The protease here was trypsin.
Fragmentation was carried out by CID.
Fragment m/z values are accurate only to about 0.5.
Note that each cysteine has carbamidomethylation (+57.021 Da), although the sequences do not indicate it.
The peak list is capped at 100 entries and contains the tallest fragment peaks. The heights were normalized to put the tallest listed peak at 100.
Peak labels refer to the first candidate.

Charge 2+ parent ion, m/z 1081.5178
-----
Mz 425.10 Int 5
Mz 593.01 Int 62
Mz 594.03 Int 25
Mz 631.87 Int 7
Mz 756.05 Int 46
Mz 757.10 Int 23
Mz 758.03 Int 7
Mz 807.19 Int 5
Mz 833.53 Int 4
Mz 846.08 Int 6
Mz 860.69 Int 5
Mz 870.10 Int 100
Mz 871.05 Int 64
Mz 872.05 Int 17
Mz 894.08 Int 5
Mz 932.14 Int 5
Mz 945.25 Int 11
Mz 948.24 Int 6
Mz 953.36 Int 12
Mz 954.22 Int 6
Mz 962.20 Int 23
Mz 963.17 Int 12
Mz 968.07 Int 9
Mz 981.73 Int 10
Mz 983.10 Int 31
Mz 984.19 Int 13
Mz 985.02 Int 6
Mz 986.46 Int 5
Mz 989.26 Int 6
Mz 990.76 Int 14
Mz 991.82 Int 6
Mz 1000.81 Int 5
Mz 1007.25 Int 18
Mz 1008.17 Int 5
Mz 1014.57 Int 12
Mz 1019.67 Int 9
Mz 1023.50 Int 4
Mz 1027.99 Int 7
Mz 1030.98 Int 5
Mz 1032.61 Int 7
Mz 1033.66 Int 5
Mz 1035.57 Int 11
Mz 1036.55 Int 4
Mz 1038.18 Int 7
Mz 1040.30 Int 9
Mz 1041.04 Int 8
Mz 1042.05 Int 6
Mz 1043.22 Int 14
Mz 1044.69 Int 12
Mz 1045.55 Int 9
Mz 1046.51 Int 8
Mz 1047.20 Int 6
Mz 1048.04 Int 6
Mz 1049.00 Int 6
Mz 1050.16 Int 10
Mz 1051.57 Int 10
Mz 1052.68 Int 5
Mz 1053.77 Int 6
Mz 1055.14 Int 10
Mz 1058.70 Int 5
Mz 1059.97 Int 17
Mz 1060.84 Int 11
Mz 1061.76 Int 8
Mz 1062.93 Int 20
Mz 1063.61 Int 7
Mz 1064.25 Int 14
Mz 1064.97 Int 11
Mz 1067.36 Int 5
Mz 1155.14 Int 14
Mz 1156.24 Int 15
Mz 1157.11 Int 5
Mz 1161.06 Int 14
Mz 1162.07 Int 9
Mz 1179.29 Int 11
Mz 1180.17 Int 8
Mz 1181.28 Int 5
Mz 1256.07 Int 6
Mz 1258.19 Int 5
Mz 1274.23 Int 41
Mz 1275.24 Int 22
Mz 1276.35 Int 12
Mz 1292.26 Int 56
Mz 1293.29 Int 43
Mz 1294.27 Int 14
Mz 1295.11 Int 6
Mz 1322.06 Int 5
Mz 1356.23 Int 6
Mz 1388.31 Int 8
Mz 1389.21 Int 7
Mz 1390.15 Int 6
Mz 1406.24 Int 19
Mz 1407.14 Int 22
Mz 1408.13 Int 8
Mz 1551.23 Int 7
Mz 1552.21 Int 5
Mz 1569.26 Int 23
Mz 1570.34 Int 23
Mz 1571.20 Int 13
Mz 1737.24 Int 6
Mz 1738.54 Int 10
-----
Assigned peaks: 425.10 = y3 +WGY, 593.01 = y5 +PA, 756.05 = y6 +Y, 870.10 = y7 +N, 983.10 = y8 +L, 1155.14 = y10 +AT, 807.19 = b7, 894.08 = b8 +S, 1007.25 = b9 +L, 1179.29 = b11 +AT, 1292.26 = b12 +L, 1406.24 = b13 +N, 1067.36 = y9-NH3, 989.26 = b9-H2O, 1388.31 = b13-H2O, 594.03 = y5 13C, 757.10 = y6 13C, 871.05 = y7 13C, 984.19 = y8 13C, 1008.17 = b9 13C, 1180.17 = b11 13C, 1293.29 = b12 13C, 1389.21 = b13-H2O 13C
Candidates:
1. LASCFLDSLATLNYPAWGY	uncertain, 60%
Measured neutral mass: 2161.021 Da